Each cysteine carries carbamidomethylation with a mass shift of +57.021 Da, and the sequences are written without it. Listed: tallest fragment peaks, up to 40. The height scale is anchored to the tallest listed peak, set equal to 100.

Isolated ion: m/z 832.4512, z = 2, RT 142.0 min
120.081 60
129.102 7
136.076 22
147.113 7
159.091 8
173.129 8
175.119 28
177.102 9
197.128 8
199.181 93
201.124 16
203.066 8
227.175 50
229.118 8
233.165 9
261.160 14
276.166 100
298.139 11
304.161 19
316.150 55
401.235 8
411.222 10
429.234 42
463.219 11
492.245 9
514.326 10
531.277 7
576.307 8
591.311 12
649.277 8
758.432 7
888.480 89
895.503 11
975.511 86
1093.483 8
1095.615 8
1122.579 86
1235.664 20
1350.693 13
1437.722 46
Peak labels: 175.119 = y_1, 276.166 = y_2, 492.245 = y_4, 591.311 = y_5, 888.480 = y_8, 975.511 = y_9, 1122.579 = y_10, 1235.664 = y_11, 1350.693 = y_12, 1437.722 = y_13, 227.175 = b_2, 429.234 = b_4, 411.222 = b_4-H2O, 199.181 = a_2, 173.129 = IS-CO internal, 201.124 = IS internal, 203.066 = SD internal, 229.118 = DL internal, 233.165 = LF-CO internal, 261.160 = LF internal, 298.139 = ISD-H2O internal, 316.150 = ISD internal, 463.219 = SDLF internal, 120.081 = imm(F)
Best hit: LISDLFSPSIVTDTR
Est. probability: 0.99
Modified residues: none
Theoretical neutral mass: 1662.8829 Da
Precursor mass error: +3.0 ppm
Matched intensity: 85%
Cleavages seen: 10 of 14
Order not shown by the fragments: P8-I10, T12-D13

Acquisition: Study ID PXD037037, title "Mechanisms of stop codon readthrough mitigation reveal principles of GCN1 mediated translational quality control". The study covers Caenorhabditis elegans and Homo sapiens. The protease here was trypsin. Instrument used: Q Exactive HF. Fragmentation used: HCD.